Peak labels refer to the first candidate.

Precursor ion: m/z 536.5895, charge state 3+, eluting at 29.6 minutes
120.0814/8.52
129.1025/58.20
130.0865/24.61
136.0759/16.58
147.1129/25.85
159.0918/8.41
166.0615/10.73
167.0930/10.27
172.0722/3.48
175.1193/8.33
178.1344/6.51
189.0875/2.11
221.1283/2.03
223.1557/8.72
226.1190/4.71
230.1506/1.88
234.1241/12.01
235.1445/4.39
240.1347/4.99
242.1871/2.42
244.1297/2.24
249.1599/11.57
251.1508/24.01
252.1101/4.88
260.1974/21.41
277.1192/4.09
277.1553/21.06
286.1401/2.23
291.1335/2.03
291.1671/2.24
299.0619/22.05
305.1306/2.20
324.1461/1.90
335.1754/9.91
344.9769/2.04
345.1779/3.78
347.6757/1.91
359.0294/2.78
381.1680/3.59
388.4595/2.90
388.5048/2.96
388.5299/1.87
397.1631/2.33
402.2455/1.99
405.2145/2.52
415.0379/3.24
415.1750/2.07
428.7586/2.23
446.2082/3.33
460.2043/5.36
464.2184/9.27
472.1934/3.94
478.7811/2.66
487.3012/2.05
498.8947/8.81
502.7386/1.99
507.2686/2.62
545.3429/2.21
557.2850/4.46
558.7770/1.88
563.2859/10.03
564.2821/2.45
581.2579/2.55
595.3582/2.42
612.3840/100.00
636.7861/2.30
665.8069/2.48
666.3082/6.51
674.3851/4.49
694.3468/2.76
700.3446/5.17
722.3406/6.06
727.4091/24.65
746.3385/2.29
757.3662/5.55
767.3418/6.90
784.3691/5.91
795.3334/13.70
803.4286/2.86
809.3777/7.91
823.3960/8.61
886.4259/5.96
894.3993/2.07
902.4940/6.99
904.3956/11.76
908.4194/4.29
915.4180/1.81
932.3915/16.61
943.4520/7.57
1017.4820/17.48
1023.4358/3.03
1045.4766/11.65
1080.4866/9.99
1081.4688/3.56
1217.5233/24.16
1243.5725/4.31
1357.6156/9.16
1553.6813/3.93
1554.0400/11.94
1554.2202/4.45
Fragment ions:
y1 +K: 147.11
y3 +GM: 335.18
y4 +E: 464.22
y5 +V: 563.29
y6 +H: 700.34
y7 +W: 886.43
y9 +YH(cam): 1243.57
y10 +N: 1357.62
y11³⁺ +H: 498.89
b2 +LH: 251.15
b5 +NYH(cam): 722.34
b6 +W: 908.42
b7 +H: 1045.48
b10²⁺ +VEG: 665.81
y1-H2O: 129.10
y1-NH3: 130.09
y4-H2O: 446.21
a2: 223.16
a5: 694.35
a7: 1017.48
internal VEG: 286.14
internal HNY: 415.18
internal NYH(cam): 472.19
immonium Y: 136.08
immonium W: 159.09
ID: LHNYH(cam)WHVEGMK
Confidence in the match: 0.70
Lower-ranked matches: something unlisted 0.30
Precursor neutral mass: 1606.747 Da

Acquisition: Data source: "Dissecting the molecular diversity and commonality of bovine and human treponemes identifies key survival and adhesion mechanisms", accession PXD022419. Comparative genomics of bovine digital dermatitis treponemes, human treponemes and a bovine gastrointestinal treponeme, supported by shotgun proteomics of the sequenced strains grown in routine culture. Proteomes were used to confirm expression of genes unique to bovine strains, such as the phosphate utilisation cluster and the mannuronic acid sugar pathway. Recorded for this sample: organism: Treponema phagedenis; material: cell pellet. Enzymatic digestion was performed using trypsin. Instrument of acquisition: Q Exactive.